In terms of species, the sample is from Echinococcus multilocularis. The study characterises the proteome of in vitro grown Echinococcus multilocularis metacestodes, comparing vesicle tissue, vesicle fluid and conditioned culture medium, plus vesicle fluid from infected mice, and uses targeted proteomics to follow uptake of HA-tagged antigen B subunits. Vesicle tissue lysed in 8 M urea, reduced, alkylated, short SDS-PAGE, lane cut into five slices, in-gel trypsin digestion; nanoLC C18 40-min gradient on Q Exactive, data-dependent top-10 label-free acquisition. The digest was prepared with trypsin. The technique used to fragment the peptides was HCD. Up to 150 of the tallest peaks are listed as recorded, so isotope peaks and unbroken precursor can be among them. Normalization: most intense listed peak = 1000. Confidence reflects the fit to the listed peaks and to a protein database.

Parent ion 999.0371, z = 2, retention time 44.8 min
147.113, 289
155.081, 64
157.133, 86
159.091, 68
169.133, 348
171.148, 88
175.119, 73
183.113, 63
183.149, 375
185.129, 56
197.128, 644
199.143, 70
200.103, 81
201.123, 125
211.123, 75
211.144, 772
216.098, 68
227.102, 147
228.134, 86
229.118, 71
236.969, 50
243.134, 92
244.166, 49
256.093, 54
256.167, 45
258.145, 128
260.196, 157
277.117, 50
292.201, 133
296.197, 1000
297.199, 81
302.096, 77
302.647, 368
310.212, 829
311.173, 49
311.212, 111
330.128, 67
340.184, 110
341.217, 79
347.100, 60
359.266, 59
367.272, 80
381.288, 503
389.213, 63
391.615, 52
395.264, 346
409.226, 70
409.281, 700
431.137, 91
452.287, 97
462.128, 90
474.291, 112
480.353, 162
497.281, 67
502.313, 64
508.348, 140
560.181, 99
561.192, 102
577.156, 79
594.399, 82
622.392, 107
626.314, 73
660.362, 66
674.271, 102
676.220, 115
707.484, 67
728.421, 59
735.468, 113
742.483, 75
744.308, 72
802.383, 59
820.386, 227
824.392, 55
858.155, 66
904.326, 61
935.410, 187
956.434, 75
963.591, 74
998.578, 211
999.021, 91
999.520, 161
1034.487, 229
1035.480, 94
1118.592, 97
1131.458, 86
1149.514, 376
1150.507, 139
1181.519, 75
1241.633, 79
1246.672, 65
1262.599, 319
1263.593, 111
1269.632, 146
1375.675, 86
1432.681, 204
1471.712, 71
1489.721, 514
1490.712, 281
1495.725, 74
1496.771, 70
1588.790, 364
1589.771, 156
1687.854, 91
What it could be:
1. LPVVVGGLLDVDC(+57.02)ADDVIK: high
PTMs: carbamidomethylation on C13; Calculated mass: 1996.0551 Da; Backbone bonds with an ion: 15 of 18; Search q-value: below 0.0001; Protein match: Clathrin heavy chain (EmuJ_000122200, A0A087VZ25); Taxon: Echinococcus multilocularis; Neutral mass: 1996.060 Da; Order not fixed by the main ion series: L1-P2, A14-D15
Assigned peaks: 296.20 int(PVV), 310.21 b3, 211.14 b2, 409.28 b4, 197.13 int(PV), 1489.72 y14, 381.29 a4, 1149.51 y10, 183.15 a2, 1588.79 y15, 169.13 int(PV-CO), 395.26 int(PVVV), 1262.60 y11, 147.11 y1, 1490.71 y14 iso1, 1034.49 y9, 820.39 y7, 935.41 y8, 480.35 a5, 260.20 y2, 508.35 b5, 1150.51 y10 iso1, 292.20 b3-H2O, 201.12 int(LD-CO), 735.47 b8, 474.29 y4, 1263.59 y11 iso1, 311.21 b3 iso1, 622.39 b7, 452.29 int(PVVVG), 1687.85 y16, 462.13 int(DC(+57.02)AD), 171.15 int(VV-CO), 228.13 int(GGL), 1375.68 y12, 594.40 a7, 297.20 int(PVV) iso1, 341.22 int(GGLL), 302.10 int(ADD), 963.59 b10, 229.12 int(LD), 1471.71 y14-H2O, 199.14 int(VV), 707.48 a8, 330.13 int(DVD), 660.36 y6, 347.10 int(DC(+57.02)A), 359.27 y3, 802.38 y7-H2O, 256.17 int(VVG)